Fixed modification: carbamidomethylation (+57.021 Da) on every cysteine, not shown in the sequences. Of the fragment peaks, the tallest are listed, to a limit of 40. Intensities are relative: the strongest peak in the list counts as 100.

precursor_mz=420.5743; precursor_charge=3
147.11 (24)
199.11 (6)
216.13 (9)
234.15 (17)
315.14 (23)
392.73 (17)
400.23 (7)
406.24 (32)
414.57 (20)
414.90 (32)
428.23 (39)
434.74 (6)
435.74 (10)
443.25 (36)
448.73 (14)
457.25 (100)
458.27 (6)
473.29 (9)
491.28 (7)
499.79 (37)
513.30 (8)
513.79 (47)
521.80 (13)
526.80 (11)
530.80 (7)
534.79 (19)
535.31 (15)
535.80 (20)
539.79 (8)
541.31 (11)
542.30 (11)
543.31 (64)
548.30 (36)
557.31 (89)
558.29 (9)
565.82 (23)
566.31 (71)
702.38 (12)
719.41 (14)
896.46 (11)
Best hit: (carb)-RDLISREISK - fair
Annotated peaks:
- y1, 147.11
- y2, 234.15
- y6, 719.41
- y8++, 473.29
- y9++, 530.80
- b2, 315.14
- b3, 428.23
- b4, 541.31
- b6++, 392.73
- b7++, 457.25
- b8++, 513.79
- b9++, 557.31
- y2-H2O, 216.13
- y6-NH3, 702.38
- y9-H2O++, 521.80
- b7-NH3, 896.46
- b7-NH3++, 448.73
- b9-H2O++, 548.30
- a3, 400.23
- precursor-H2O+++, 414.57
- precursor-NH3+++, 414.90

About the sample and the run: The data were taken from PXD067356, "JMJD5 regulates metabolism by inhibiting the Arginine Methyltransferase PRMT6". Organisms in this study: Homo sapiens and Mus musculus. The sample: genotype: JMJD5 wild type. The digesting enzyme was trypsin. Instrument used: Orbitrap Fusion Lumos. Fragmentation used: HCD.